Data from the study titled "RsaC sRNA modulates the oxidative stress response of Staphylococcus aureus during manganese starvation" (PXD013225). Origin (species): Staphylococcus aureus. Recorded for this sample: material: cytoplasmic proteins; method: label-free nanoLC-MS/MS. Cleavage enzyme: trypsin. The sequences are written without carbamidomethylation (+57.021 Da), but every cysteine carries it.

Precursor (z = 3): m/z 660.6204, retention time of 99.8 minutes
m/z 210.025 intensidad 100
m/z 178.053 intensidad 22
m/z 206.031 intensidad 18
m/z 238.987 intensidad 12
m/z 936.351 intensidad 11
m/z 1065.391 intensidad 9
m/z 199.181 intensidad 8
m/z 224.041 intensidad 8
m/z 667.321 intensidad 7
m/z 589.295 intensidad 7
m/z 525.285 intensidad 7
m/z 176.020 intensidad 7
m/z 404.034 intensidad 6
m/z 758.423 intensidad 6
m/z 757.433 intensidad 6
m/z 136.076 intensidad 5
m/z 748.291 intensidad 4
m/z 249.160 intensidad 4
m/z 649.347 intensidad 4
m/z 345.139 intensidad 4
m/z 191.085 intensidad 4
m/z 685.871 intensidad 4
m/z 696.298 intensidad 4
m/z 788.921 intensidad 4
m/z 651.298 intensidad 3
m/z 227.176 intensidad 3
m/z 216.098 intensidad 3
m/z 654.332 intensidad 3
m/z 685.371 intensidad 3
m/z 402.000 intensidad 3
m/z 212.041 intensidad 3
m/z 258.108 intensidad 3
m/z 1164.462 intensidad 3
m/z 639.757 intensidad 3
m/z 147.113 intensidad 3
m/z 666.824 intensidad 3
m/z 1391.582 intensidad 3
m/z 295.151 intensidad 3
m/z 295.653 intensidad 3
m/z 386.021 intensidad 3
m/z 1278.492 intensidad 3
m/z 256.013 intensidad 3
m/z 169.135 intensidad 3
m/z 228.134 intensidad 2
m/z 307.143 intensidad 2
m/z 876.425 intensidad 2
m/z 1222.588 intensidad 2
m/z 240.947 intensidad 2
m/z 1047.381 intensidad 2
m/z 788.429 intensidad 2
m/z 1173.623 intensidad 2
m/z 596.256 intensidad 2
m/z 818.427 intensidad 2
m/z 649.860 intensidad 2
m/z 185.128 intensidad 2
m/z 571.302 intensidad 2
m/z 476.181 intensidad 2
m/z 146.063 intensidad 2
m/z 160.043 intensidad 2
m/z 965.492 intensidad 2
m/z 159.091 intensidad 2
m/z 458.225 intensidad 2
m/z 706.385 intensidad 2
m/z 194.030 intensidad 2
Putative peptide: MSQEILNVEGMSCGHCK
Confidence in the match: 0.90
Matched intensity: 14%
Backbone bonds with an ion: 9 of 16
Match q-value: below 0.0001
Source protein: Copper chaperone CopZ (copZ, Q99R79)
Residues: 1-17
Order taken from the database: M1-E4, G10-M11, S12-H15
Ions assigned:
m/z 210.025 intensidad 100 [unknown]
m/z 178.053 intensidad 22 [unknown]
m/z 206.031 intensidad 18 [unknown]
m/z 238.987 intensidad 12 [unknown]
m/z 936.351 intensidad 11 [y8]
m/z 1065.391 intensidad 9 [y9]
m/z 199.181 intensidad 8 [unknown]
m/z 224.041 intensidad 8 [unknown]
m/z 667.321 intensidad 7 [unknown]
m/z 589.295 intensidad 7 [unknown]
m/z 525.285 intensidad 7 [unknown]
m/z 176.020 intensidad 7 [unknown]
m/z 404.034 intensidad 6 [unknown]
m/z 758.423 intensidad 6 [unknown]
m/z 757.433 intensidad 6 [unknown]
m/z 136.076 intensidad 5 [unknown]
m/z 748.291 intensidad 4 [y6]
m/z 249.160 intensidad 4 [unknown]
m/z 649.347 intensidad 4 [unknown]
m/z 345.139 intensidad 4 [unknown]
m/z 191.085 intensidad 4 [a2]
m/z 685.871 intensidad 4 [unknown]
m/z 696.298 intensidad 4 [y12++]
m/z 788.921 intensidad 4 [unknown]
m/z 651.298 intensidad 3 [unknown]
m/z 227.176 intensidad 3 [unknown]
m/z 216.098 intensidad 3 [unknown]
m/z 654.332 intensidad 3 [unknown]
m/z 685.371 intensidad 3 [unknown]
m/z 402.000 intensidad 3 [unknown]
m/z 212.041 intensidad 3 [unknown]
m/z 258.108 intensidad 3 [unknown]
m/z 1164.462 intensidad 3 [y10]
m/z 639.757 intensidad 3 [y11++]
m/z 147.113 intensidad 3 [y1]
m/z 666.824 intensidad 3 [unknown]
m/z 1391.582 intensidad 3 [y12]
m/z 295.151 intensidad 3 [unknown]
m/z 295.653 intensidad 3 [unknown]
m/z 386.021 intensidad 3 [unknown]
m/z 1278.492 intensidad 3 [y11]
m/z 256.013 intensidad 3 [unknown]
m/z 169.135 intensidad 3 [unknown]
m/z 228.134 intensidad 2 [unknown]
m/z 307.143 intensidad 2 [y2]
m/z 876.425 intensidad 2 [unknown]
m/z 1222.588 intensidad 2 [unknown]
m/z 240.947 intensidad 2 [unknown]
m/z 1047.381 intensidad 2 [y9-H2O]
m/z 788.429 intensidad 2 [unknown]
m/z 1173.623 intensidad 2 [unknown]
m/z 596.256 intensidad 2 [unknown]
m/z 818.427 intensidad 2 [unknown]
m/z 649.860 intensidad 2 [unknown]
m/z 185.128 intensidad 2 [unknown]
m/z 571.302 intensidad 2 [unknown]
m/z 476.181 intensidad 2 [b4]
m/z 146.063 intensidad 2 [unknown]
m/z 160.043 intensidad 2 [unknown]
m/z 965.492 intensidad 2 [unknown]
m/z 159.091 intensidad 2 [unknown]
m/z 458.225 intensidad 2 [unknown]
m/z 706.385 intensidad 2 [unknown]
m/z 194.030 intensidad 2 [unknown]